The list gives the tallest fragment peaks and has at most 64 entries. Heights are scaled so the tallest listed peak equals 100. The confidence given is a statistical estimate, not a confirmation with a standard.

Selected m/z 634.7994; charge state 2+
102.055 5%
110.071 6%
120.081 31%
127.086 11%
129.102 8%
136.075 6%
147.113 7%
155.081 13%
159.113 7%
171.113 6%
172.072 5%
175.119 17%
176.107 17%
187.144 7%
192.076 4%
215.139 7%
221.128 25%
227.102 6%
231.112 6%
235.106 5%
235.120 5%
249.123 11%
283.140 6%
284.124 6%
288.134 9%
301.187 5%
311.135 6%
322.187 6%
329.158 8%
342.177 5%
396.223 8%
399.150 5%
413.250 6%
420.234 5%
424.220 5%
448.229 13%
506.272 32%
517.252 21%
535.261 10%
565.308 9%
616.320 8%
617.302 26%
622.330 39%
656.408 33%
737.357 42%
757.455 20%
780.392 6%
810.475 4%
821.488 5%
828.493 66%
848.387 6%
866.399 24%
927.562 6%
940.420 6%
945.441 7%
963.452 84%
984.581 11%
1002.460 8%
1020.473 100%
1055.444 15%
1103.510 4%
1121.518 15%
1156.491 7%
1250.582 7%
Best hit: FTGPEDGGSVFR, 0.99
Modified residues: none
Chemical formula: C56H81N15O19
Theoretical neutral mass: 1267.5833 Da
Matched intensity: 53%
Cleavages seen: 9 of 11
Fragment assignments: 175.119 -> y1, 322.187 -> y2, 565.308 -> y5, 622.330 -> y6, 737.357 -> y7, 866.399 -> y8, 963.452 -> y9, 1020.473 -> y10, 1121.518 -> y11, 249.123 -> b2, 848.387 -> y8-H2O, 945.441 -> y9-H2O, 1002.460 -> y10-H2O, 1103.510 -> y11-H2O, 231.112 -> b2-H2O, 288.134 -> b3-H2O, 221.128 -> a2, 127.086 -> internal GP-CO, 155.081 -> internal GP, 227.102 -> internal PE, 284.124 -> internal GPE, 399.150 -> internal GPED, 102.055 -> imm. E, 120.081 -> imm. F

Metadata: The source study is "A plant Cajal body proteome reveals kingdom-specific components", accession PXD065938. Sample origin: Nicotiana benthamiana. Sample details: material: leaf nuclear fractions and isolated Cajal bodies; extract: fluorescence-activated sorted nuclei and particles, crosslink reversed; method: label-free, Orbitrap Exploris 480, top20 HCD; pooled peak list. Proteins were digested with trypsin. Fragment m/z values are singly charged equivalents where a charge could be assigned, and as recorded otherwise.